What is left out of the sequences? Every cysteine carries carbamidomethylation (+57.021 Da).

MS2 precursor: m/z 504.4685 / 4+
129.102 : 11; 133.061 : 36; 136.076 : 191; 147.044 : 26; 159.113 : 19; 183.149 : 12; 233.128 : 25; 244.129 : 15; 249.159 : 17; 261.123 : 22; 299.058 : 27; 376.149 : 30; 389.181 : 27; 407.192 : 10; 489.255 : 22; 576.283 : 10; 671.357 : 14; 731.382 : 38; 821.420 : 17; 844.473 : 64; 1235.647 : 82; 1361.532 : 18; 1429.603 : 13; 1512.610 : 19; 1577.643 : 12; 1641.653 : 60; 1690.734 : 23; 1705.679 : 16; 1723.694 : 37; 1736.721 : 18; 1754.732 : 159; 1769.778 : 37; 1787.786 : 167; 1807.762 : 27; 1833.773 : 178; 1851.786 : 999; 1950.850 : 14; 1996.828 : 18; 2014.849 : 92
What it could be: {"YPIEHGIITNWDDM[+15.9949]EK and a calcium ion in place of two protons (+37.947 Da), position not fixed by the fragments": "outside chance", "YPIEHGIITNW[+15.9949]DDMEK with a calcium ion in place of two protons (+37.947 Da) (unlocalised)": "outside chance", "YPIEH[+15.9949]GIITNWDDMEK with a calcium ion in place of two protons (+37.947 Da) (unlocalised)": "outside chance"}
Neutral mass: 2013.845 Da
Fragment ions under the best match:
1512.610 y12
1641.653 y13 +E
1754.732 y14 +I
1851.786 y15 +P
261.123 b2 +YP
129.102 y1-H2O
1577.643 y13-CH4SO
1690.734 y14-CH4SO
1736.721 y14-H2O
1787.786 y15-CH4SO
1833.773 y15-H2O
233.128 a2
2014.849 precursor
136.076 imm Y

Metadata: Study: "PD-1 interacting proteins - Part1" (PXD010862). The sample material stems from Mus musculus. Sample details: material: CD4+ effector T cells; extract: Strep-Tactin affinity purification of PD-1 complexes. Proteins were digested with trypsin. Data were collected on Orbitrap Fusion Lumos. Fragments with a clear isotope pattern were recalculated as singly charged ions.